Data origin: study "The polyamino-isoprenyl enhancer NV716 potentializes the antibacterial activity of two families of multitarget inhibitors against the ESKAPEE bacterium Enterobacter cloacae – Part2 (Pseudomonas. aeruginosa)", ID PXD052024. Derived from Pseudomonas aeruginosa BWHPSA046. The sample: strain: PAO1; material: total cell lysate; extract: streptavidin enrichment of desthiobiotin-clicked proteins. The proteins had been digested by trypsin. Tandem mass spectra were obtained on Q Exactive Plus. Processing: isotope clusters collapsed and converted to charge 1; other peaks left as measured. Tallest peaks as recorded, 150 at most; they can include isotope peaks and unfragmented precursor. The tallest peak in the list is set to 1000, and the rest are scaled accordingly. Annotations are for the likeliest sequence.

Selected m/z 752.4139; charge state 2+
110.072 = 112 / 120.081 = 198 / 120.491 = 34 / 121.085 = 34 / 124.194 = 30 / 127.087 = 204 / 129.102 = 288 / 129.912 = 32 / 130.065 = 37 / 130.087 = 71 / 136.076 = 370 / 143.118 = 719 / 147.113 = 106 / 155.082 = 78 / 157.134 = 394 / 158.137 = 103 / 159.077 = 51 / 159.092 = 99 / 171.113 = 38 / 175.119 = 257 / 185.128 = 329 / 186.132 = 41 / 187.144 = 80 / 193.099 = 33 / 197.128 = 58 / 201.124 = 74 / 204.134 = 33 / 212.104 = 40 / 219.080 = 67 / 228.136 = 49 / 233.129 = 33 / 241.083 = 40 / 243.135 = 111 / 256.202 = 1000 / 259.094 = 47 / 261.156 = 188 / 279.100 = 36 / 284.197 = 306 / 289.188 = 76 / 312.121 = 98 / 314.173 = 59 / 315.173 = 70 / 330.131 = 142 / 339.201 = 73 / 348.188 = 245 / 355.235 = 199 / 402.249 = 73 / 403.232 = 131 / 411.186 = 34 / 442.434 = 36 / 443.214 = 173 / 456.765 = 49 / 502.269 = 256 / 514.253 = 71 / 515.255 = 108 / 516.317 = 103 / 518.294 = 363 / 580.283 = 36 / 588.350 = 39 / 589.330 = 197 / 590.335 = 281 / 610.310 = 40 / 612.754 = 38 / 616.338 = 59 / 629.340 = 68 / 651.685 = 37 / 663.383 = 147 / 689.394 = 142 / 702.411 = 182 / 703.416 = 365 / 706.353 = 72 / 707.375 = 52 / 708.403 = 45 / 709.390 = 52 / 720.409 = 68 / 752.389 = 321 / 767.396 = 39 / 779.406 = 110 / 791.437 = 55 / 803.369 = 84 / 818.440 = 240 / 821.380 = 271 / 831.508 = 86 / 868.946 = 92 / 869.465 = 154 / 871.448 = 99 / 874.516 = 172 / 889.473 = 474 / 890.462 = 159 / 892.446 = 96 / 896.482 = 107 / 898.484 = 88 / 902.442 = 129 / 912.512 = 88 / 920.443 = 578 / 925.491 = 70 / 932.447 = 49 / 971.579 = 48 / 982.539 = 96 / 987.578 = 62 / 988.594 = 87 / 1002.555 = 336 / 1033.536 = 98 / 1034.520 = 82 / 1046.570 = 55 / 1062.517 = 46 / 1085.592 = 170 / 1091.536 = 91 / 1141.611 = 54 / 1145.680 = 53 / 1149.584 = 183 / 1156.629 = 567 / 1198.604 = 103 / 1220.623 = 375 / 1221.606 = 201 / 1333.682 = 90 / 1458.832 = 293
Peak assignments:
- y1, 175.119
- y4, 402.249
- y6, 588.350
- y7, 689.394
- y8, 818.440
- y9, 889.473
- y10, 1002.555
- y11, 1149.584
- y12, 1220.623
- b1, 171.113
- b2, 284.197
- b3, 355.235
- b4, 502.269
- y9-H2O, 871.448
- y11-CH4SO, 1085.592
- y12-CH4SO, 1156.629
- b8-H2O, 898.484
- b11-H2O, 1141.611
- b12-H2O, 1198.604
- a1, 143.118
- a2, 256.202
- parent-CH4SO++, 720.409
- internal GGL, 228.136
- internal LAE, 314.173
Rank 1: [Carbamidomethyl]-LLAM[Oxidation]LAETSVGGLR
How sure: likely, 80%
Other contenders: none close
Precursor neutral mass: 1502.813 Da